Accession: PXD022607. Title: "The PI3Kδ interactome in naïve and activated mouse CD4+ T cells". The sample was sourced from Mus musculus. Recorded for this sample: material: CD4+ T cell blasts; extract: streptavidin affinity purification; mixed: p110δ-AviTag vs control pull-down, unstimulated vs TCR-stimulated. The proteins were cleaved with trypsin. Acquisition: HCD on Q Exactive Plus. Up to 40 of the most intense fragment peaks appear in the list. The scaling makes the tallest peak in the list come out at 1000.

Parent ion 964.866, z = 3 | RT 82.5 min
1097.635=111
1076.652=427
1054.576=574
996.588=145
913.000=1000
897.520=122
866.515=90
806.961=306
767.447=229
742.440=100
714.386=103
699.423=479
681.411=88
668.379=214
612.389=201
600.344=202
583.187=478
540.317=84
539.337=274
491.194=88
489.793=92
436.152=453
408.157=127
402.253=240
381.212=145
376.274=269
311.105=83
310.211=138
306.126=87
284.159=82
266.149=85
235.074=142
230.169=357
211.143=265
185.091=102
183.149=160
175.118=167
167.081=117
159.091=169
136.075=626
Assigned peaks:
mz,ion
376.274,y1
539.337,y2
668.379,y3
767.447,y4
866.515,y5
1076.652,y7
402.253,b2
612.389,b4
699.423,b5
897.520,b7
996.588,b8
1097.635,b9
310.211,internal-VPL
136.075,Y immonium
230.169,intact tag
Matches: {"[+229.1629]-ATPLSPTVTLSM[+15.9949]SADVPLVVEYK[+229.1629]": 0.99}
Modified residues: a TMT 6/10/11-plex tag on the N-terminus, oxidation on M12 and a TMT 6/10/11-plex tag on K23 | Theoretical neutral mass: 2891.5971 Da | Protein: Proliferating cell nuclear antigen (Pcna, P17918) | Stretches of unproven order: A1-T2, P3-L4, P6-T7, L10-V16, P17-L18